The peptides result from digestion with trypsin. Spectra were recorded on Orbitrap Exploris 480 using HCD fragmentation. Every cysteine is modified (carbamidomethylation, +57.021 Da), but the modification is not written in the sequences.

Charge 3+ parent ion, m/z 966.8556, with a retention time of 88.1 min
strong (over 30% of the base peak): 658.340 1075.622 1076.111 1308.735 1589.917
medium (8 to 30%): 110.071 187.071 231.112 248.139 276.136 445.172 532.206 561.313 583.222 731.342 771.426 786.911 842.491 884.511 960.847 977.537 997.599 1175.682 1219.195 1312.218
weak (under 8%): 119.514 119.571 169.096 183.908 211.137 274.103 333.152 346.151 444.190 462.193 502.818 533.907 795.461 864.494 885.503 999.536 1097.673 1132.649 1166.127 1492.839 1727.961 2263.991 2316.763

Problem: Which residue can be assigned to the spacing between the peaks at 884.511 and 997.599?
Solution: The interval measures 113.088 and matches leucine or isoleucine (L/I), residue mass 113.084.

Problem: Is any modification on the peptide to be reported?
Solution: No.

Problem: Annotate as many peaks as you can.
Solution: 658.34 = y6, 771.43 = y7 +I, 884.51 = y8 +L, 997.60 = y9 +L, 1308.74 = y12 +PDV, 1492.84 = y14 +AL, 1589.92 = y15 +P, 795.46 = y15^2, 977.54 = y18^2 +VQH, 1075.62 = y20^2 +PV, 1175.68 = y22^2 +SI, 1219.20 = y23^2 +S, 1312.22 = y25^2 +GE, 276.14 = b2 +QF, 333.15 = b3 +G, 462.19 = b4 +E, 444.19 = b4-18, 445.17 = b4-17, 532.21 = b5-17, 731.34 = b7-18, 786.91 = b15-18^2, 999.54 = b19-17^2, 248.14 = a2, 960.85 = prec-18^3, 169.10 = int. PA, 187.07 = int. GE, 274.10 = int. GES, 110.07 = immonium H

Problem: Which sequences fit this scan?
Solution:
* QFGESSIPVVQHPALPDVLLIPMTGPR | secure